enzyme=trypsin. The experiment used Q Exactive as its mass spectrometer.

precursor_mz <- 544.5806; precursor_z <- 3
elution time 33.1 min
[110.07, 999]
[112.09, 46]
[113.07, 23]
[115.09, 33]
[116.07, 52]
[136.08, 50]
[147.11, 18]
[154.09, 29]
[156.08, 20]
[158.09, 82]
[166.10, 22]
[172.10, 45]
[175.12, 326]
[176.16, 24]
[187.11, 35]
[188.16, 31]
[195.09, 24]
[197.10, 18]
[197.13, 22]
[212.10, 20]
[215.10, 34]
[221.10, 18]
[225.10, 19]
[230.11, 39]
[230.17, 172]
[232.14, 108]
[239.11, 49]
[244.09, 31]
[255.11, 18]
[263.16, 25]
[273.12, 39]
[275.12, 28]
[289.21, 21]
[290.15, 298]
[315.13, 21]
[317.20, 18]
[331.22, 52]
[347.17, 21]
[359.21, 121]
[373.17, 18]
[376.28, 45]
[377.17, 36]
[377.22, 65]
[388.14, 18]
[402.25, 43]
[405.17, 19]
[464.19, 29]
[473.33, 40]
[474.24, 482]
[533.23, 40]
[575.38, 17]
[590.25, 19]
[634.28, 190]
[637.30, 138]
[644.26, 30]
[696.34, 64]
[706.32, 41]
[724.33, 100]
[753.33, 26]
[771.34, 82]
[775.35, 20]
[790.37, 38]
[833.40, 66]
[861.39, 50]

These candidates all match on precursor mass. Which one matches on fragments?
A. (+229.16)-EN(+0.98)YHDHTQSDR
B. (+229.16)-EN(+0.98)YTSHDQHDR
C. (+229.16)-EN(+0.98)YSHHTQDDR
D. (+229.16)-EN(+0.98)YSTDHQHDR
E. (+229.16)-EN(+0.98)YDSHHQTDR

It is C, (+229.16)-EN(+0.98)YSHHTQDDR. Matched b and y ions: 5 for A, 5 for B, 11 for C, 6 for D and 5 for E.

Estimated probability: 0.99
Interpreted peaks:
175.12	y1
290.15	y2
405.17	y3
533.23	y4
634.28	y5
771.34	y6
359.21	b1
474.24	b2
637.30	b3
724.33	b4
861.39	b5
158.09	y1-NH3
273.12	y2-NH3
388.14	y3-NH3
753.33	y6-H2O
377.17	y6-H2O 2+
706.32	b4-H2O
331.22	a1
696.34	a4
833.40	a5
197.10	int. SH-CO
212.10	int. TQ-H2O
221.10	int. HT-H2O
225.10	int. SH
230.11	int. TQ
239.11	int. HT
244.09	int. QD
275.12	int. HH
110.07	immonium H
112.09	immonium R-NH3
136.08	immonium Y
230.17	cleaved tag